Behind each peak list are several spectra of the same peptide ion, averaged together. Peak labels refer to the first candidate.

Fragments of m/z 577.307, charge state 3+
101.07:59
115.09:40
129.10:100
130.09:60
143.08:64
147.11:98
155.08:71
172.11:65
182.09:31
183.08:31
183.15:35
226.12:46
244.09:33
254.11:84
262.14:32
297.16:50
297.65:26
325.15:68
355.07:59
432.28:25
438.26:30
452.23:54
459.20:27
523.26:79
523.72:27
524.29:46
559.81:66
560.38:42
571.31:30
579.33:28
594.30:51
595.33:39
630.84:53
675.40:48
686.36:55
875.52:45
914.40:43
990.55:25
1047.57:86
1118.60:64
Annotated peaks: 101.07 a_1, 115.09 internal-AA-28, 129.10 y_1-18, 130.09 y_1-17, 143.08 internal-AA, 147.11 y_1, 172.11 a_2, 182.09 b_2-18, 183.08 b_2-17, 244.09 internal-AGD, 254.11 b_3-17, 325.15 b_4-17, 432.28 y_4, 438.26 y_8^2, 452.23 b_5-18, 523.26 b_6-18, 524.29 y_10^2, 559.81 y_11^2, 560.38 y_5, 571.31 parent-18^3, 594.30 b_7-18, 595.33 y_12^2, 630.84 y_13^2, 675.40 y_6, 686.36 y_14-17^2, 875.52 y_8, 990.55 y_9, 1047.57 y_10, 1118.60 y_11
Assignment: QAAAQAAAGDSLDKATLK
Probability: 0.99
Monoisotopic mass: 1728.9006 Da | Bonds covered: 10 of 17 | Species: Escherichia coli

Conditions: This sample is of Escherichia coli origin. Fragmentation was carried out by HCD.